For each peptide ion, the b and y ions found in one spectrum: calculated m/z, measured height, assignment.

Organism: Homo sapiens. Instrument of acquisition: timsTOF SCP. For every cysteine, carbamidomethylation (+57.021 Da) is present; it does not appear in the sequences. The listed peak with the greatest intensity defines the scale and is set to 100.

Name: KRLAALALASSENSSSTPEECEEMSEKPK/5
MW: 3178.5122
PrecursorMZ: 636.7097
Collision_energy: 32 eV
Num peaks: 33
244.166 69 y2
270.684 49 b5²⁺
327.227 78 b6²⁺
360.191 98 y6²⁺
362.745 47 b7²⁺
372.261 82 y3
419.287 81 b8²⁺
469.325 51 b4
498.322 36 b10²⁺
501.303 55 y4
540.362 51 b5
569.249 86 y9²⁺
588.335 58 y5
633.771 70 y10²⁺
653.446 40 b6
663.380 74 b13²⁺
698.292 53 y11²⁺
706.896 59 b14²⁺
719.376 41 y6
724.483 57 b7
746.818 100 y12²⁺
793.928 32 b16²⁺
797.342 73 y13²⁺
837.567 74 b8
840.858 79 y14²⁺
848.418 29 y7
884.374 79 y15²⁺
908.604 43 b9
927.890 63 y16²⁺
977.461 69 y8
984.912 67 y17²⁺
1137.491 40 y9
1211.711 61 b12

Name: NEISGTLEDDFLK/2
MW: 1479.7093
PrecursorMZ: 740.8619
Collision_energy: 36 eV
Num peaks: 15
244.093 21 b2
260.197 23 y2
357.177 100 b3
407.265 18 y3
444.209 52 b4
501.230 14 b5
522.292 31 y4
602.278 28 b6
637.319 22 y5
766.362 43 y6
879.446 16 y7
980.494 23 y8
1037.515 19 y9
1124.547 50 y10
1237.631 14 y11

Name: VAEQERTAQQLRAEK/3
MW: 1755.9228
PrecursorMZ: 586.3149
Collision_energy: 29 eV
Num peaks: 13
300.155 46 b3
347.193 45 y3
357.182 46 b6²⁺
571.283 43 b10²⁺
600.844 51 y10²⁺
616.378 54 y5
665.365 45 y11²⁺
705.876 51 b12²⁺
729.395 66 y12²⁺
744.436 6 y6
793.916 100 y13²⁺
805.916 64 b14²⁺
829.434 98 y14²⁺

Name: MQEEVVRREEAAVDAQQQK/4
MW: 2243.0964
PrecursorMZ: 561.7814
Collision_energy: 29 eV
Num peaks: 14
301.666 79 y5²⁺
403.230 44 y3
518.192 55 b4
531.289 49 y4
602.326 54 y5
643.812 67 b10²⁺
679.330 37 b11²⁺
714.849 100 b12²⁺
717.353 78 y6
764.383 44 b13²⁺
764.895 51 y13²⁺
821.896 73 b14²⁺
857.415 46 b15²⁺
958.495 44 y9

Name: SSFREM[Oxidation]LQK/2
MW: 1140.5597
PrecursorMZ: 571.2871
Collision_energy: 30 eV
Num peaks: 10
275.171 100 y2
388.255 35 y3
478.241 51 b4
535.291 84 y4
607.283 47 b5
664.333 33 y5
754.319 89 b6
820.435 57 y6
867.403 46 b7
995.461 75 b8

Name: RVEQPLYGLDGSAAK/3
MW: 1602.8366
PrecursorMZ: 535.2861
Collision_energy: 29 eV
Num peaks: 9
305.669 82 b5²⁺
362.211 100 b6²⁺
385.219 74 b3
513.278 64 b4
546.290 64 y11²⁺
548.267 54 y6
661.352 58 y7
718.373 74 y8
723.415 41 b6

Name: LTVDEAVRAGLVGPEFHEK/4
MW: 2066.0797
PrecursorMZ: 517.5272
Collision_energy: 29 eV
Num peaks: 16
215.139 43 b2
276.155 49 y2
393.693 100 y6²⁺
413.214 18 y3
506.775 70 b10²⁺
558.277 72 b5
560.283 54 y4
689.325 36 y5
755.412 45 y14²⁺
819.934 77 y15²⁺
843.400 42 y7
877.447 52 y16²⁺
884.484 45 b8
1012.542 53 b10
1055.552 30 y9
1112.573 73 y10

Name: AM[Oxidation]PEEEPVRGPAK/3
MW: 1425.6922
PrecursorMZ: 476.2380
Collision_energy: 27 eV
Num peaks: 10
362.727 74 y7²⁺
372.224 35 y4
445.175 45 b4
528.325 39 y5
556.291 100 y10²⁺
604.817 73 y11²⁺
724.446 56 y7
853.489 30 y8
982.532 19 y9
1111.574 13 y10

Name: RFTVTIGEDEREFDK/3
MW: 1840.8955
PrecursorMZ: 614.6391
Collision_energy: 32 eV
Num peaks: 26
303.174 33 b5²⁺
388.227 3 b7²⁺
405.224 26 b3
409.208 14 y3
412.201 51 y6²⁺
452.748 25 b8²⁺
504.293 22 b4
534.236 37 y8²⁺
538.251 15 y4
562.746 28 y9²⁺
605.341 100 b5
619.288 6 y10²⁺
694.352 17 y5
717.355 24 b12²⁺
718.425 35 b6
769.870 19 y13²⁺
775.446 26 b7
790.889 30 b13²⁺
823.394 17 y6
848.402 24 b14²⁺
904.489 38 b8
938.421 17 y7
1019.516 17 b9
1067.464 21 y8
1124.485 15 y9
1148.558 15 b10

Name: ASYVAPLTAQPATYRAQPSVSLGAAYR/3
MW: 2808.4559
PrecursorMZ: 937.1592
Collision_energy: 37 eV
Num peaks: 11
322.140 57 b3
421.208 57 b4
492.245 97 b5
589.298 39 b6
855.950 100 y16²⁺
904.476 63 y17²⁺
923.495 88 y9
1002.525 27 b10
1054.548 67 y20²⁺
1159.616 32 y22²⁺
1165.611 57 b23²⁺

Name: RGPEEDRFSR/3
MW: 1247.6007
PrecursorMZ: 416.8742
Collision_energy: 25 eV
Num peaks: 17
262.151 38 y2
283.164 70 y4²⁺
311.183 24 b3
340.677 100 y5²⁺
405.199 47 y6²⁺
409.219 33 y3
420.702 24 b7²⁺
440.225 83 b4
469.720 35 y7²⁺
494.236 38 b8²⁺
518.246 98 y8²⁺
546.757 62 y9²⁺
565.320 35 y4
569.268 99 b5
680.347 12 y5
684.295 38 b6
987.464 17 b8

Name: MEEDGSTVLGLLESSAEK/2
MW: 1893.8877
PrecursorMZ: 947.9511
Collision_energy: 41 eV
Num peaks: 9
505.160 17 b4
521.257 100 y5
562.181 99 b5
649.213 41 b6
650.299 60 y6
750.261 62 b7
763.383 77 y7
933.489 60 y9
1245.603 38 b12